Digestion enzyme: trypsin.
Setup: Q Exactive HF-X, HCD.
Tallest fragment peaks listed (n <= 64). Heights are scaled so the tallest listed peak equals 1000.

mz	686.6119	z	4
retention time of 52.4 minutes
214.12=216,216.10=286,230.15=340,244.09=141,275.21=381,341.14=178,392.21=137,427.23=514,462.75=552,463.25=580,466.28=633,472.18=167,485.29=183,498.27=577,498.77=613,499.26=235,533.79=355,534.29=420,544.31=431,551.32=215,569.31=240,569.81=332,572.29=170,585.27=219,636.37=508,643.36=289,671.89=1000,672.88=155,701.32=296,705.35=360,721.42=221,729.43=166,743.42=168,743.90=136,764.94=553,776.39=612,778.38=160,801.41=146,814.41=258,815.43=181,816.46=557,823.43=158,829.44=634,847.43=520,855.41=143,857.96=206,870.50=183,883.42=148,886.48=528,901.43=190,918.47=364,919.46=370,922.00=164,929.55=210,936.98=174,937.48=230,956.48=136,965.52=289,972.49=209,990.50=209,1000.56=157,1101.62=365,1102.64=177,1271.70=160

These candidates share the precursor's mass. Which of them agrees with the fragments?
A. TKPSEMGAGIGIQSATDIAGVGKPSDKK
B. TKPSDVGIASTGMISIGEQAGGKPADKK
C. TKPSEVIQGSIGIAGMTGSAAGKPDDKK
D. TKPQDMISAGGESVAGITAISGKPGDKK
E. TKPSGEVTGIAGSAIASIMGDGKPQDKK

Final answer: D, TKPQDMISAGGESVAGITAISGKPGDKK. b and y ions matched: 5 for A, 5 for B, 3 for C, 20 for D and 5 for E.

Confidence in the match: 99%
Peak annotations:
- y14(2+), 671.89
- y8, 816.46
- y16(2+), 764.94
- y19(2+), 886.48
- y13(2+), 636.37
- y5, 544.31
- y2, 275.21
- y11, 1101.62
- b2, 230.15
- b6, 701.32
- y21(2+), 965.52
- int SAG, 216.10
- b7, 814.41
- y15(2+), 721.42
- int PQDMI, 585.27
- y11(2+), 551.32
- y9, 929.55
- b9, 972.49
- y18(2+), 857.96
- b8, 901.43
- int PQD, 341.14
- y7, 729.43
- y20(2+), 922.00
- int GGE, 244.09